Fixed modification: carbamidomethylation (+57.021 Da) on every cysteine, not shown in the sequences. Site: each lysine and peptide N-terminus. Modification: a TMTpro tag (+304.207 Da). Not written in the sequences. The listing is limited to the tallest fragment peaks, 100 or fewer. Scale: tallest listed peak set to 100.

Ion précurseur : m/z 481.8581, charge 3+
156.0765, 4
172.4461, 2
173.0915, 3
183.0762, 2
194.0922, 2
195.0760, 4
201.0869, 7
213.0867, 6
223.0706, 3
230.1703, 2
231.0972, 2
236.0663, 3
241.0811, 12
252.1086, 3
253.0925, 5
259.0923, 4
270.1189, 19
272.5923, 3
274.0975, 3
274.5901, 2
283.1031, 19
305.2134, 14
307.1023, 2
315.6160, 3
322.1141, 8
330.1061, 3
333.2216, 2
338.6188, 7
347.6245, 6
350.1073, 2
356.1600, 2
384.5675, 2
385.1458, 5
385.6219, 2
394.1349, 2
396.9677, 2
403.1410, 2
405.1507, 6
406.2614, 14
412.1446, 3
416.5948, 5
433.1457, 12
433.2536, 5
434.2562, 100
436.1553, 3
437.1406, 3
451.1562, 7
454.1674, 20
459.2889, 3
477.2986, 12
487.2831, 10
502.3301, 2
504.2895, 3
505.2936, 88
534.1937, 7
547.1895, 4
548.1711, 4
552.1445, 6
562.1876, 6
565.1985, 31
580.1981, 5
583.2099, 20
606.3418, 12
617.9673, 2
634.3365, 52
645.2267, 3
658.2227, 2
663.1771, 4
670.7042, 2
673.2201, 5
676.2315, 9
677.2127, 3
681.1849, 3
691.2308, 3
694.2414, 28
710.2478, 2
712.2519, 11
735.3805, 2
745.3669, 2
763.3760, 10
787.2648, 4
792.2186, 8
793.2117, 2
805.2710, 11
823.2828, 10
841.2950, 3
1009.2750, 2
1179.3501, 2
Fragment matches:
270.1189 y2
385.1458 y3
552.1445 y4
681.1849 y5
434.2562 b1
505.2936 b2
634.3365 b3
763.3760 b4
252.1086 y2-H2O
253.0925 y2-NH3
454.1674 y4-H3PO4
583.2099 y5-H3PO4
663.1771 y5-H2O
712.2519 y6-H3PO4
792.2186 y6-H2O
841.2950 y7-H3PO4
487.2831 b2-H2O
745.3669 b4-H2O
406.2614 a1
477.2986 a2
606.3418 a3
735.3805 a4
173.0915 int AE-CO
183.0762 int AE-H2O
201.0869 int AE
231.0972 int EE-CO
241.0811 int EE-H2O
259.0923 int EE
305.2134 cleaved tag
Peptide matches:
* EAEEES[Phospho]DHN - 0.99
Molecular formula: C48[13C]7H84N13[15N]2O28P; Monoisotopic mass: 1442.5523 Da; Error: +0.1 ppm; Matched intensity: 60%; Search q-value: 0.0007; Observed mass: 1442.552 Da; Order not fixed by the main ion series: H8-N9

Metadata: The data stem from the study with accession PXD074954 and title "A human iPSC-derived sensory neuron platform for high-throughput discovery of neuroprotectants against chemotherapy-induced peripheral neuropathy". Sample: Homo sapiens. Recorded for this sample: run type: fraction series; extract: Fe-NTA phosphopeptide enrichment; fraction: 6. Proteins were proteolysed with trypsin. Spectra from Orbitrap Ascend, fragmentation method HCD.